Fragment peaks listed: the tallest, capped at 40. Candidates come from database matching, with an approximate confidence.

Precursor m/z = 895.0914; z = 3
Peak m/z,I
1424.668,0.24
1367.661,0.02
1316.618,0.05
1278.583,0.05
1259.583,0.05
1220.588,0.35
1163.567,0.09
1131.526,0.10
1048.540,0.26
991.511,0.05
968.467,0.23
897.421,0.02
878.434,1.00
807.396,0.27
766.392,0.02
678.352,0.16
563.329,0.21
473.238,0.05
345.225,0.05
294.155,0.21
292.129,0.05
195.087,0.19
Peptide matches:
  GHVPFLDMAYQGFGDGIAEDAFAVR | near certain, 99%
Modified residues: none | Elemental formula: C122H175N31O36S | Theoretical neutral mass: 2682.2537 Da | Mass error: -0.5 ppm | Explained intensity: 99% | Protein's organism: Pseudomonas putida | Observed mass: 2682.252 Da | Order not shown by the fragments: G1-H2, P4-D7, A21-F22, A23-R25
Ions assigned: {"195.087": "b(2)", "292.129": "YQ internal", "294.155": "b(3)", "345.225": "y(3)", "473.238": "PFLD internal", "563.329": "y(5)", "678.352": "y(6)", "766.392": "b(7)", "807.396": "y(7)", "878.434": "y(8)", "897.421": "b(8)", "968.467": "b(9)", "991.511": "y(9)", "1048.540": "y(10)", "1131.526": "b(10)", "1163.567": "y(11)", "1220.588": "y(12)", "1259.583": "b(11)", "1316.618": "b(12)", "1367.661": "y(13)", "1424.668": "y(14)"}

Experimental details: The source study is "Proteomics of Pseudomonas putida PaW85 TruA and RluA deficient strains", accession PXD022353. Sample: Pseudomonas putida KT2440. Proteolysis was carried out with trypsin. Mass spectrometer: LTQ Orbitrap XL.